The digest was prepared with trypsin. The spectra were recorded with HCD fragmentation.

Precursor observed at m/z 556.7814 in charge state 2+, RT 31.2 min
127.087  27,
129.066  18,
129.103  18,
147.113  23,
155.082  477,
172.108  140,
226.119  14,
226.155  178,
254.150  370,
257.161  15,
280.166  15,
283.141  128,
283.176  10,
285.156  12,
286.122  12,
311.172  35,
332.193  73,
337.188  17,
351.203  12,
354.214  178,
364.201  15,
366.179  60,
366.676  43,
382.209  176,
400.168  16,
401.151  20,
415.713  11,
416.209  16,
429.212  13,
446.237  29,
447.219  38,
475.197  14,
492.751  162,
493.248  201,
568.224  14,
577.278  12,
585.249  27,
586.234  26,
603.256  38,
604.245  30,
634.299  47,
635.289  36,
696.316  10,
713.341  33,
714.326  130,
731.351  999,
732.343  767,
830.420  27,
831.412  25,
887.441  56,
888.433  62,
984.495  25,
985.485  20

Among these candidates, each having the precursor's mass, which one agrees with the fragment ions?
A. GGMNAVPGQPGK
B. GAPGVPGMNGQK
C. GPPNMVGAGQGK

B.

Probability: 99%
Ion assignments:
mz,ion
127.09,internal PG-CO
129.07,b2
129.10,y1-H2O
147.11,y1
155.08,internal PG
226.12,b3
254.15,internal PGV
257.16,y2-H2O
283.14,b4
286.12,internal PGM
311.17,internal GVPG
332.19,y3
351.20,internal PGVP
354.21,a5
364.20,b5-H2O
366.18,y7^2+
382.21,b5
400.17,internal PGMN
415.71,y8^2+
429.21,y4-NH3
446.24,y4
492.75,y10^2+
493.25,y10^2+ iso1
577.28,y5
585.25,internal PGMNGQ
634.30,y6
714.33,y7-NH3
731.35,y7
830.42,y8
887.44,y9
984.50,y10